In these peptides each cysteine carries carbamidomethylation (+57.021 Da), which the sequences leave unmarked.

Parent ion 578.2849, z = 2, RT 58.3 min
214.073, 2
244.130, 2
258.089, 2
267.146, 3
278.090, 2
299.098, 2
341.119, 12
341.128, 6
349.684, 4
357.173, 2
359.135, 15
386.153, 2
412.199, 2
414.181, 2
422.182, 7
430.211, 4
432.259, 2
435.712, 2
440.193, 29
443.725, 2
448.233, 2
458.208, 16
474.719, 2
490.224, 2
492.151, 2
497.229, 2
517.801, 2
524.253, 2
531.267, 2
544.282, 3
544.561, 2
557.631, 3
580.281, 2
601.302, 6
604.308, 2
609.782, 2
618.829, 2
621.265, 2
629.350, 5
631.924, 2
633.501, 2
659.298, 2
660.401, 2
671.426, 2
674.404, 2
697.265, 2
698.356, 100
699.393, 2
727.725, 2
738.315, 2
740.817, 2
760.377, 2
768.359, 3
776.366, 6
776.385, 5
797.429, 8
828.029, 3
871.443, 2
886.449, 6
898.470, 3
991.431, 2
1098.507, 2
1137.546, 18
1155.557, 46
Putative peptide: CPTVPGPASNR - 0.99
Mods: only the fixed ones
Matched intensity: 62%
Taxon: Flavobacterium johnsoniae
Observed mass: 1154.555 Da
Peptide ends: one end was not made by the enzyme
Residues the ladder does not order: C1-P2, P7-R11
Identified fragments:
698.356  y7+
1155.557  precursor+
440.193  b4-H2O+
458.208  b4+
359.135  b3+
797.429  y8+
341.128  b3-H2O+
601.302  y6+
430.211  y4-NH3+
349.684  y7++
544.282  y5+
898.470  y9+
258.089  b2+

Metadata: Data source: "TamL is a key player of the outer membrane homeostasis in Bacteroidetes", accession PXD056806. Sample source (organism): Flavobacterium johnsoniae. The sample: medium: CYE medium. Cleaved with trypsin. Measured on timsTOF Pro.